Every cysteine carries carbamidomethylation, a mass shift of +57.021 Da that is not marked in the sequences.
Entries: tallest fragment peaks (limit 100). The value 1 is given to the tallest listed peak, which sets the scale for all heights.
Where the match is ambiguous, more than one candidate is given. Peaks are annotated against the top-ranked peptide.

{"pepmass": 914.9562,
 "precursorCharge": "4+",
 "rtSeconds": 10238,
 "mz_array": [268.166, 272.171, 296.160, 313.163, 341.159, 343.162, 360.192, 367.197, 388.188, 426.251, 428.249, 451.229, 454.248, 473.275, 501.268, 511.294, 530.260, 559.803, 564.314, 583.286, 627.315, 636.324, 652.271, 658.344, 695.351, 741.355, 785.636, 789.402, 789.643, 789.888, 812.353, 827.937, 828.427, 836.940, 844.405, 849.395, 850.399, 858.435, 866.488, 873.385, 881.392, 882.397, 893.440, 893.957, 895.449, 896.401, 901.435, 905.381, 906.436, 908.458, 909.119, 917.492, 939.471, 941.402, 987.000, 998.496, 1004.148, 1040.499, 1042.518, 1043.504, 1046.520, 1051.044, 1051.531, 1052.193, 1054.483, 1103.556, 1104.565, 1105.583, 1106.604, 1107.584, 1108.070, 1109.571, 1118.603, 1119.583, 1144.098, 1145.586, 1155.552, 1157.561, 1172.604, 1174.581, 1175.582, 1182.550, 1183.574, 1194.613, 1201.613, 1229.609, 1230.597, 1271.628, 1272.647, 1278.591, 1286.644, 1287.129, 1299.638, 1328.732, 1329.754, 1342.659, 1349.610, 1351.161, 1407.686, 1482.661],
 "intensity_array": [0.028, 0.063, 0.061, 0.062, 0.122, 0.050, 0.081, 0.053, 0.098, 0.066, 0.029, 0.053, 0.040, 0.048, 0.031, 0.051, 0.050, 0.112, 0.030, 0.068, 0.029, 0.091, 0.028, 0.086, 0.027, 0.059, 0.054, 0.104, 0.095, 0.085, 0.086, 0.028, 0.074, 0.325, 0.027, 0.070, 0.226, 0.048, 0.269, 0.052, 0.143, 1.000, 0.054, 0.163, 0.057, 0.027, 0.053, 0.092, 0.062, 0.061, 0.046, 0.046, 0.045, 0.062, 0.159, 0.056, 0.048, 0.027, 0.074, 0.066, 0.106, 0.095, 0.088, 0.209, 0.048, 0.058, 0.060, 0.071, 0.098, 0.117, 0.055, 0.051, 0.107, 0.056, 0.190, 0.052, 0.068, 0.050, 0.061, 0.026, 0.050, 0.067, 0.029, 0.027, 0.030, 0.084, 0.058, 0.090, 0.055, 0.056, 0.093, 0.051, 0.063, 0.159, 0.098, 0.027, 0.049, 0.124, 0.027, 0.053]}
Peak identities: 268.166 (int. IPG); 341.159 (int. PGW); 343.162 (int. DVQ); 454.248 (int. IPGW); 511.294 (y4); 583.286 (int. PGWIE); 658.344 (y16+++); 741.355 (y6); 827.937 (y14-H2O++); 828.427 (y14-NH3++); 836.940 (y14++); 893.957 (y15++); 987.000 (y16++); 1042.518 (y17-NH3++); 1051.044 (y17++); 1052.193 (y26+++); 1107.584 (y18++); 1229.609 (y20++); 1286.644 (y21++); 1342.659 (y22-NH3++); 1351.161 (y22++); 1407.686 (y23++)
Proposed sequence: [Acetyl]-ALYIPGWIENDEIQWNPPRPEINKDDVQHK
Probability: 90%
Next best: none found
Formula: C166H246N44O50
Mass error: -2.8 ppm
Matched intensity: 25%
Taxon: Homo sapiens
Order not shown by the fragments: A1-I4, P5-W7, D11-E12, P17-K24, V27-K30

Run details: Species of origin: Homo sapiens. The sample: material: colon mucosal biopsy (sigmoid colon); clinical group: healthy; treatment: formalin-fixed paraffin-embedded; time: 0 min before stabilization; method: label-free nanoLC-MS/MS, Q Exactive Plus, positive HCD. Tandem mass spectra were obtained by HCD.